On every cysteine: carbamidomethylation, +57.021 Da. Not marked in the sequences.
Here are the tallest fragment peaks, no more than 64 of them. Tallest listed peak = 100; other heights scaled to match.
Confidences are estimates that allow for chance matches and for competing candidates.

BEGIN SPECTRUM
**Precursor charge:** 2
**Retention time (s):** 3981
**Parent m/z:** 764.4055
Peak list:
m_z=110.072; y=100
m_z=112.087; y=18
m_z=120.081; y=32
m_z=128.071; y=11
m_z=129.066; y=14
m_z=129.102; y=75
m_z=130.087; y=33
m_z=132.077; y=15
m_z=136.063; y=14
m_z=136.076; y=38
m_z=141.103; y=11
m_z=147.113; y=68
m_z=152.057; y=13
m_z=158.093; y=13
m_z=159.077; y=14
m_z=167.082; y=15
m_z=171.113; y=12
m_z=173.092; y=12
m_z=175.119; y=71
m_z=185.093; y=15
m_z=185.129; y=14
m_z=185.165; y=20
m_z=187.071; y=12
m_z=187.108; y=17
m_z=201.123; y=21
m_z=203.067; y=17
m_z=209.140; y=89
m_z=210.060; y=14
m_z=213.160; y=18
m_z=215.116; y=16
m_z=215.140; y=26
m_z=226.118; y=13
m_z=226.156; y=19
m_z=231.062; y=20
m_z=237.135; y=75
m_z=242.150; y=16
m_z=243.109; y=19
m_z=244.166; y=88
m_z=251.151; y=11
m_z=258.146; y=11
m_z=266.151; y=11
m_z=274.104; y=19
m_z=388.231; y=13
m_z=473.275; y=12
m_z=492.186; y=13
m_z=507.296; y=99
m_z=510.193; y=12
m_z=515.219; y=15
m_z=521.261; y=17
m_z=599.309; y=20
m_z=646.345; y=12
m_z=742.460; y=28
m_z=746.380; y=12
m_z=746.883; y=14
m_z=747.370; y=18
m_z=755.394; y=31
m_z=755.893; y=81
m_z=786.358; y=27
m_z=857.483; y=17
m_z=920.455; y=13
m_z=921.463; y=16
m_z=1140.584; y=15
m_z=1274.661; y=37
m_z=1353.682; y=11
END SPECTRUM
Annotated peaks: y1 +R (175.119); y4 +GVG (388.231); y8 (742.460); y9 +D (857.483); y10(2+) +R (507.296); y12(2+) +YD (646.345); b2 +HV (237.135); b4 +YD (515.219); b6 +RD (786.358); b9(2+) +LAA (521.261); b10 +V (1140.584); b11(2+) +G (599.309); b13 +VG (1353.682); y1-NH3 (158.093); y2-NH3 (215.116); y12-NH3 (1274.661); a2 (209.140); precursor-H2O(2+) (755.394); precursor-NH3(2+) (755.893); AV internal (171.113); LA internal (185.129); AAV internal (242.150); immonium H (110.072); immonium R-NH3 (112.087); immonium Y (136.076)
Peptide candidates:
  HVYDRDLAAVGVGR - 0.99
PTMs: none; Elemental formula: C66H106N22O20; Precursor mass error: +0.7 ppm; Intensity explained: 52%; Bond coverage: 8 of 13; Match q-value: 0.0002; Source protein: Cytochrome b-c1 complex subunit 1, mitochondrial (ucr-1, P98080); Organism: Caenorhabditis elegans

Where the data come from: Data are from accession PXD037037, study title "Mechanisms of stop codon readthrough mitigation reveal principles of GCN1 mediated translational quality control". Organisms in this study: Caenorhabditis elegans and Homo sapiens. The proteins had been digested by trypsin. The measurements used Q Exactive HF as the mass spectrometer and HCD for fragmentation.